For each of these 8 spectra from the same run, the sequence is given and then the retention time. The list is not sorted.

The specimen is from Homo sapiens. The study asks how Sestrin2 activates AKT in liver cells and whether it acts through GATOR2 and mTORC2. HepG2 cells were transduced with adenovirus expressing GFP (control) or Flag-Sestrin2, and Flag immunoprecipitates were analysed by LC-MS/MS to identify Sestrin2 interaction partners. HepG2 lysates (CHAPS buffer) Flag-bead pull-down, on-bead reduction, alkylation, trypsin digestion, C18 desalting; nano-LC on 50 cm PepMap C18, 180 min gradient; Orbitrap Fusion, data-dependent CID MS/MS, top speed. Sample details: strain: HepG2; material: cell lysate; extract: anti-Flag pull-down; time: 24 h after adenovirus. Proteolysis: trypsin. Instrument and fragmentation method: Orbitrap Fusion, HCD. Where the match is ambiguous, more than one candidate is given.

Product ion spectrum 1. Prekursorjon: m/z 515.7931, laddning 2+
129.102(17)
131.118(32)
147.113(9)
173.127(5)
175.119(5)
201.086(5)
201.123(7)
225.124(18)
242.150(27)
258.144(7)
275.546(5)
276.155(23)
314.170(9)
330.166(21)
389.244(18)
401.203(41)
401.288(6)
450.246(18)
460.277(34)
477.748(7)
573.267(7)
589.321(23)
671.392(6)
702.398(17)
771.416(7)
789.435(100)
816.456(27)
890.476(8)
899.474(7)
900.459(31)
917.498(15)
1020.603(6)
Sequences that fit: {"LQSLEAIEK": "99%"}
What each peak is:
| m/z | ion |
|---|---|
| 147.113 | y1+ +K |
| 276.155 | y2+ +E |
| 389.244 | y3+ +I |
| 460.277 | y4+ +A |
| 589.321 | y5+ +E |
| 702.398 | y6+ +L |
| 789.435 | y7+ +S |
| 917.498 | y8+ +Q |
| 242.150 | b2+ +LQ |
| 129.102 | y1-H2O+ |
| 258.144 | y2-H2O+ |
| 899.474 | y8-H2O+ |
| 900.459 | y8-NH3+ |
| 450.246 | y8-H2O++ |
| 225.124 | b2-NH3+ |
| 173.127 | int. SL-CO |
| 201.086 | int. EA |
| 201.123 | int. SL |
| 314.170 | int. LEA |
| 330.166 | int. SLE |
| 401.203 | int. SLEA |
Elution time: 57.0 minutes

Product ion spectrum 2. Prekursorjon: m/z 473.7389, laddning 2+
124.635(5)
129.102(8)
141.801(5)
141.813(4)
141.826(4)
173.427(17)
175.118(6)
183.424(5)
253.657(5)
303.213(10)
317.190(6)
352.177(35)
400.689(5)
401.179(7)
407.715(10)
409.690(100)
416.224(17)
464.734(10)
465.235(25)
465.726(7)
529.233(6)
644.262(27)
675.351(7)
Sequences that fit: {"DREQDRK": "98%"}
What each peak is:
| m/z | ion |
|---|---|
| 303.213 | y2+ +RK |
| 675.351 | y5+ +EQD |
| 416.224 | y6++ +R |
| 401.179 | b3+ +DRE |
| 529.233 | b4+ +Q |
| 644.262 | b5+ +D |
| 400.689 | b6++ +R |
| 129.102 | y1-H2O+ |
| 407.715 | y6-NH3++ |
| 464.734 | parent-H2O++ |
Elution time: 22.6 minutes

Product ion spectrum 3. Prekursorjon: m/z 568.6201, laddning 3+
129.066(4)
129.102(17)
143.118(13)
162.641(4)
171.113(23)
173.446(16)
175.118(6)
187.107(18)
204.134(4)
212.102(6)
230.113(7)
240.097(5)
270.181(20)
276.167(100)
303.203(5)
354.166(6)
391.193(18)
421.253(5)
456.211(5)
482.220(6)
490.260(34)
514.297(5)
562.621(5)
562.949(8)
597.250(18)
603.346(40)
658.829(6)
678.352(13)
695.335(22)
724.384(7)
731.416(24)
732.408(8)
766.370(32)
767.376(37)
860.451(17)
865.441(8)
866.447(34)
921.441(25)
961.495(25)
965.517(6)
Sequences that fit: {"QELEDKTEQLVDTR": "99%"}
What each peak is:
| m/z | ion |
|---|---|
| 175.118 | y1+ +R |
| 276.167 | y2+ +T |
| 391.193 | y3+ +D |
| 490.260 | y4+ +V |
| 603.346 | y5+ +L |
| 860.451 | y7+ +EQ |
| 961.495 | y8+ +T |
| 658.829 | y11-NH3++ |
| 240.097 | b2-H2O+ |
| 354.166 | b3-NH3+ |
| 482.220 | b4-H2O+ |
| 597.250 | b5-H2O+ |
| 230.113 | a2+ |
| 562.621 | parent-H2O+++ |
| 562.949 | parent-NH3+++ |
Elution time: 57.3 minutes

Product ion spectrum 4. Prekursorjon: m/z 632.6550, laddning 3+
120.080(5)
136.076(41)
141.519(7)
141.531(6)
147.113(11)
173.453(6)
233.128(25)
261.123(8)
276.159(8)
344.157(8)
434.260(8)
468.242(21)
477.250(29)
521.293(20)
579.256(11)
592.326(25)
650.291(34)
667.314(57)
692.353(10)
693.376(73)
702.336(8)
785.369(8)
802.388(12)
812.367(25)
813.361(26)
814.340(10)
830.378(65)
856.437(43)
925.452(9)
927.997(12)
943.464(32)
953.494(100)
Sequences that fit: {"QGSHSVAYLPYTASSLSK": "99%"}
What each peak is:
| m/z | ion |
|---|---|
| 147.113 | y1+ +K |
| 434.260 | y4+ +SLS |
| 521.293 | y5+ +S |
| 592.326 | y6+ +A |
| 693.376 | y7+ +T |
| 856.437 | y8+ +Y |
| 953.494 | y9+ +P |
| 477.250 | y9++ |
| 667.314 | b7+ |
| 830.378 | b8+ +Y |
| 943.464 | b9+ +L |
| 468.242 | y9-H2O++ |
| 579.256 | b6-NH3+ |
| 650.291 | b7-NH3+ |
| 812.367 | b8-H2O+ |
| 925.452 | b9-H2O+ |
| 802.388 | a8+ |
| 233.128 | int. PY-CO |
| 261.123 | int. PY |
| 136.076 | immonium Y |
Elution time: 65.8 minutes

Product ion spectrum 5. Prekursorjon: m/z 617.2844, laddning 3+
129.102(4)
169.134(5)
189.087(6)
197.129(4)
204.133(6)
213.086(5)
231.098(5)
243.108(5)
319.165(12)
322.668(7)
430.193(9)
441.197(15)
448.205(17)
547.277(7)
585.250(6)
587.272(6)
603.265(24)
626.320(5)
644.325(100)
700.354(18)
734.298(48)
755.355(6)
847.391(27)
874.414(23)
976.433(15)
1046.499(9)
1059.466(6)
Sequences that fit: {"KEDTEMLETEPVEDGK": "99%"}
What each peak is:
| m/z | ion |
|---|---|
| 204.133 | y2+ +GK |
| 319.165 | y3+ +D |
| 448.205 | y4+ +E |
| 547.277 | y5+ +V |
| 644.325 | y6+ +P |
| 322.668 | y6++ |
| 874.414 | y8+ +TE |
| 603.265 | b5+ |
| 734.298 | b6+ +M |
| 847.391 | b7+ +L |
| 976.433 | b8+ +E |
| 129.102 | y1-H2O+ |
| 430.193 | y4-H2O+ |
| 626.320 | y6-H2O+ |
| 755.355 | y7-H2O+ |
| 585.250 | b5-H2O+ |
| 1059.466 | b9-H2O+ |
| 169.134 | int. PV-CO |
| 197.129 | int. PV |
| 213.086 | int. TE-H2O |
| 231.098 | int. TE |
| 441.197 | int. PVED |
Elution time: 50.8 minutes

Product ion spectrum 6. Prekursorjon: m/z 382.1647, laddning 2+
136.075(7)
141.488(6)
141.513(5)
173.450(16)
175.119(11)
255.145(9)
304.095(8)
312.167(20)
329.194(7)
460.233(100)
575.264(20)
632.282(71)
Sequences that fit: {"MGDMGPR": "99%"}
What each peak is:
| m/z | ion |
|---|---|
| 175.119 | y1+ +R |
| 329.194 | y3+ +GP |
| 460.233 | y4+ +M |
| 575.264 | y5+ +D |
| 632.282 | y6+ +G |
| 304.095 | b3+ +MGD |
| 255.145 | y2-NH3+ |
| 312.167 | y3-NH3+ |
Elution time: 32.6 minutes

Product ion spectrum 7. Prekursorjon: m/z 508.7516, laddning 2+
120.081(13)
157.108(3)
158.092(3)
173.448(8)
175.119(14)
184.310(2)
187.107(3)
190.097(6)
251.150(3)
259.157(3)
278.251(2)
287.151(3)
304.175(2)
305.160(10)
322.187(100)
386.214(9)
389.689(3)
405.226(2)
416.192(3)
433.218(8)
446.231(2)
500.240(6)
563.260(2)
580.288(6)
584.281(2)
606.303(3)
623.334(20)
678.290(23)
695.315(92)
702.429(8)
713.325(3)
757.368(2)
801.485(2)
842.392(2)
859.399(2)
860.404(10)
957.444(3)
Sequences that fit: {"RFEFDFR": "99%"}
What each peak is:
| m/z | ion |
|---|---|
| 175.119 | y1+ +R |
| 322.187 | y2+ +F |
| 584.281 | y4+ +FD |
| 713.325 | y5+ +E |
| 860.404 | y6+ +F |
| 304.175 | b2+ +RF |
| 433.218 | b3+ +E |
| 580.288 | b4+ +F |
| 695.315 | b5+ +D |
| 842.392 | b6+ +F |
| 157.108 | y1-H2O+ |
| 158.092 | y1-NH3+ |
| 305.160 | y2-NH3+ |
| 287.151 | b2-NH3+ |
| 416.192 | b3-NH3+ |
| 563.260 | b4-NH3+ |
| 678.290 | b5-NH3+ |
| 405.226 | a3+ |
| 500.240 | parent-NH3++ |
| 120.081 | immonium F |
Elution time: 71.3 minutes

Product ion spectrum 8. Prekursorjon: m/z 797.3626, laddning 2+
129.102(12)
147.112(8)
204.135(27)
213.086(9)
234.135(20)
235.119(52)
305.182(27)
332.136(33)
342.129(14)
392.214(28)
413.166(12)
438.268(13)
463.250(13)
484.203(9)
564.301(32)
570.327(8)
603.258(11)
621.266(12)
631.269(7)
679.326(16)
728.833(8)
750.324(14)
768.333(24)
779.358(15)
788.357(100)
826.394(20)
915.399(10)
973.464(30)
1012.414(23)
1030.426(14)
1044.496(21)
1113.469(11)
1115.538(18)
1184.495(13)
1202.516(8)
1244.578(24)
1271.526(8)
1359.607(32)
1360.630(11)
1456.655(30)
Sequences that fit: {"HPDEAAFFDTASTGK": "99%"}
What each peak is:
| m/z | ion |
|---|---|
| 147.112 | y1+ +K |
| 204.135 | y2+ +G |
| 305.182 | y3+ +T |
| 392.214 | y4+ +S |
| 463.250 | y5+ +A |
| 564.301 | y6+ +T |
| 679.326 | y7+ +D |
| 826.394 | y8+ +F |
| 973.464 | y9+ +F |
| 1044.496 | y10+ +A |
| 1115.538 | y11+ +A |
| 1244.578 | y12+ +E |
| 1359.607 | y13+ +D |
| 1456.655 | y14+ +P |
| 728.833 | y14++ |
| 235.119 | b2+ +HP |
| 621.266 | b6+ |
| 768.333 | b7+ +F |
| 915.399 | b8+ +F |
| 1030.426 | b9+ +D |
| 1202.516 | b11+ +TA |
| 129.102 | y1-H2O+ |
| 332.136 | b3-H2O+ |
| 603.258 | b6-H2O+ |
| 750.324 | b7-H2O+ |
| 1012.414 | b9-H2O+ |
| 1113.469 | b10-H2O+ |
| 1184.495 | b11-H2O+ |
| 1271.526 | b12-H2O+ |
| 788.357 | parent-H2O++ |
| 213.086 | int. PD |
| 342.129 | int. PDE |
| 413.166 | int. PDEA |
| 484.203 | int. PDEAA |
| 631.269 | int. PDEAAF |
Elution time: 60.2 minutes